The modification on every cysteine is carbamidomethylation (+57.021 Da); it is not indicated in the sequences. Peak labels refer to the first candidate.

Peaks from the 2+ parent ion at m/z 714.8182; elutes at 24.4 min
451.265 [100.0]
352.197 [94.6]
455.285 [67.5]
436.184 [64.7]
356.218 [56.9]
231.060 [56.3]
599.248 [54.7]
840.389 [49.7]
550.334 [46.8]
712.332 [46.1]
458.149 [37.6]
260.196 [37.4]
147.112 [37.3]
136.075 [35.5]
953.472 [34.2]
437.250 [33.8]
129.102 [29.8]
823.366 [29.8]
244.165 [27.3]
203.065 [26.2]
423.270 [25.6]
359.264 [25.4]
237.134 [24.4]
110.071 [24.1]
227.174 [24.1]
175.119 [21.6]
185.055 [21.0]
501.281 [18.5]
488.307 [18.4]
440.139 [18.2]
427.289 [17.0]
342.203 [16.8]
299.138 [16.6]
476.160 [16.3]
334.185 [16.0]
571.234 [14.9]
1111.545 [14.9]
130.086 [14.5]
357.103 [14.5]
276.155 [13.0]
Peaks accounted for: 147.112 y1 | 276.155 y2 | 436.184 y3 | 599.248 y4 | 712.332 y5 | 840.389 y6 | 953.472 y7 | 1111.545 y9 | 231.060 b2 | 476.160 b5 | 129.102 y1-H2O | 130.086 y1-NH3 | 823.366 y6-NH3 | 357.103 b4-H2O | 458.149 b5-H2O | 571.234 b6-H2O | 203.065 a2 | 136.075 imm(Y)
Sequences that fit:
- DDSGTIQLYCEK	almost certain
Mods: only the fixed ones
Theoretical neutral mass: 1427.6239 Da
Explained intensity: 44%
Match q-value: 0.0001
Precursor neutral mass: 1427.622 Da
Stretches of unproven order: G4-T5

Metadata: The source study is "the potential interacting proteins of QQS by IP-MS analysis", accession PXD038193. This one is from Arabidopsis thaliana. The enzyme used for digestion was trypsin. For these measurements the instrument was LTQ and fragmentation was done by HCD.